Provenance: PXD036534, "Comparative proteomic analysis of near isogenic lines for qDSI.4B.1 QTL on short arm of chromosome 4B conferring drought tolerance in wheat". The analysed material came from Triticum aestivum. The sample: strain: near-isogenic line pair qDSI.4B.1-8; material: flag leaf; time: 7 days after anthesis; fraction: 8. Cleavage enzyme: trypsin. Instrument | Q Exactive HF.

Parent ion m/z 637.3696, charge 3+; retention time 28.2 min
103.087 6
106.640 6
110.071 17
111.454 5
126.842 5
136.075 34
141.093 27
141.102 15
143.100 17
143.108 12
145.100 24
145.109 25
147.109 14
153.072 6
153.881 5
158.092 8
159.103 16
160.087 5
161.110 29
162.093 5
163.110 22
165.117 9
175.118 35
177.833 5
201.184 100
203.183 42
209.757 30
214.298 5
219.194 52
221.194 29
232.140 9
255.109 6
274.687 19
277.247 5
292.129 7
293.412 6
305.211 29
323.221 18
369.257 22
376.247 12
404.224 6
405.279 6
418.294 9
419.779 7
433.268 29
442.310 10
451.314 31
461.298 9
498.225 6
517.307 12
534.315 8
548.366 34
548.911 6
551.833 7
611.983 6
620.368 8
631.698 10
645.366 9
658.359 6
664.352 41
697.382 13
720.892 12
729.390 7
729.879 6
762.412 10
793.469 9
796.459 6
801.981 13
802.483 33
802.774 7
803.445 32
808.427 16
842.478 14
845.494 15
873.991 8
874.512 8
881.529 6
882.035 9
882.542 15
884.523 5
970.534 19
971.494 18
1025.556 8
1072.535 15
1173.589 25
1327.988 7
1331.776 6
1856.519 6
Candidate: [iTRAQ8plex]-K[iTRAQ8plex]TTYYQLQTR [near certain, 99%]
Calculated mass: 1909.0883 Da; Precursor mass error: -0.7 ppm; Bonds covered: 8 of 9; Order not shown by the fragments: Q8-T9
Identified fragments: 136.075 = Y immonium, 158.092 = y1-NH3+, 175.118 = y1+, 305.211 = tag ion, 369.257 = b1++, 404.224 = y3+, 419.779 = b2++, 461.298 = b3-H2O++, 517.307 = y4+, 551.833 = b4++, 631.698 = parent-NH3+++, 645.366 = y5+, 808.427 = y6+, 971.494 = y7+, 1072.535 = y8+, 1173.589 = y9+